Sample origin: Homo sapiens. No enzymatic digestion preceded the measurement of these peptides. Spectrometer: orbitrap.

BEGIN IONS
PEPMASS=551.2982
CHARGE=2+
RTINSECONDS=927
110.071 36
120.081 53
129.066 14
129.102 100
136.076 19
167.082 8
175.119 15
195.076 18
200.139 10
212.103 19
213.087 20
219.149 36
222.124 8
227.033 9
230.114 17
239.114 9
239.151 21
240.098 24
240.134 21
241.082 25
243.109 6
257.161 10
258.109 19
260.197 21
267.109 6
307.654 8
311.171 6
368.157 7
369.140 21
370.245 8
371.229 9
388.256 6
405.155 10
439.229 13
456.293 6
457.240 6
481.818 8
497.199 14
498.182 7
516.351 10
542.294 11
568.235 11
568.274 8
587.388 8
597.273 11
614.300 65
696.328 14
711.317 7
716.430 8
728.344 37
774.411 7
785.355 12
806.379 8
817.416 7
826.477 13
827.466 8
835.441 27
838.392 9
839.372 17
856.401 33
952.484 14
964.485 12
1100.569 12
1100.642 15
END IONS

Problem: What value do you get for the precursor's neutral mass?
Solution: The value is 1100.582 Da, the product of (m/z − 1.00728) and 2.

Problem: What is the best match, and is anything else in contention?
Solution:
1. QEQEAKQKL (99%)

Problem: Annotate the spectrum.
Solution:
y2: 260.197
y3: 388.256
y4: 516.351
y5: 587.388
y6: 716.430
b2: 258.109
y3-H2O: 370.245
y3-NH3: 371.229
y7-H2O: 826.477
y7-NH3: 827.466
b2-H2O: 240.098
b2-NH3: 241.082
b3-H2O: 368.157
b3-NH3: 369.140
b4-H2O: 497.199
b4-NH3: 498.182
b5-H2O: 568.235
b6-H2O: 696.328
b8-H2O: 952.484
a2: 230.114
precursor-H2O^2+: 542.294
int. AKQK: 456.293
int. QEAK: 457.240

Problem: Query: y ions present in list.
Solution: y2, y3, y4, y5 and y6.

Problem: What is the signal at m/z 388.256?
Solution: The peak at m/z 388.256 is the ion y3, which here means the last 3 residues (QKL), charge 1+.

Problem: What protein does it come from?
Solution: Lupus La protein (SSB, P05455), residues 209 to 217.

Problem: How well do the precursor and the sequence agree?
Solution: The error is -0.7 ppm, given a calculated m/z of 551.2986.